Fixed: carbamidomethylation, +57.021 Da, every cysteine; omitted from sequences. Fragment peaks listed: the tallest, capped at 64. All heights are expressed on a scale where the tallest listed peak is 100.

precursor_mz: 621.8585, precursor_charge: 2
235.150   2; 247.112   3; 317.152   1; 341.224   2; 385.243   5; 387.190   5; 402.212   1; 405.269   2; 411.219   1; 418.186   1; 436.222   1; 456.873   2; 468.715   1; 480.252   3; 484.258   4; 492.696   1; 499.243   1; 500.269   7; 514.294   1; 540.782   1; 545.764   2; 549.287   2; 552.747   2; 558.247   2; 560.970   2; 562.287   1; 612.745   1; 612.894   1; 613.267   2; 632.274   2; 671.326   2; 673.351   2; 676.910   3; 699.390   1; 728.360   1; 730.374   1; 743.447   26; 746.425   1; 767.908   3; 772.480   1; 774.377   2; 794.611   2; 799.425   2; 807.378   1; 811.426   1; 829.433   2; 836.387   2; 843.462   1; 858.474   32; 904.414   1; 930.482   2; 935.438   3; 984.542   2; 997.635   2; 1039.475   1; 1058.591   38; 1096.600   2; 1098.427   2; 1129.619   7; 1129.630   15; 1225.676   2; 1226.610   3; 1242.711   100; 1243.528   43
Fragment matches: 743.447 y6 | 858.474 y7 | 1058.591 y8 | 1129.630 y9 | 385.243 b3 | 500.269 b4 | 1096.600 b9 | 1242.711 precursor | 387.190 int. AK[+72.0211]D | 484.258 int. PSWI
Match: IAK[+72.0211]DPSWIIK (90%)
Modifications: lactylation on K3
Elemental formula: C59H95N13O16
Calculated monoisotopic mass: 1241.7020 Da
Mass error: +0.4 ppm
Intensity explained: 63%
Backbone bonds with an ion: 5 of 9
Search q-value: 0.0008
Taxon: Mus musculus
Precursor neutral mass: 1241.702 Da
Order not fixed by the main ion series: P5-I9

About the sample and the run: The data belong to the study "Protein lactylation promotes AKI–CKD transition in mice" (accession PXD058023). The specimen is from Mus musculus. The study asks whether protein lactylation drives the transition from acute kidney injury to chronic kidney disease in mice. Severe and moderate ischemic AKI models (35 or 25 min bilateral renal ischemia) were compared, and the lactylome of kidney tissue was profiled over time after injury. Experimental condition: material: kidney. Enzyme: trypsin. The spectra were recorded on timsTOF Pro. The software merged each recognised isotope cluster into one peak at charge 1.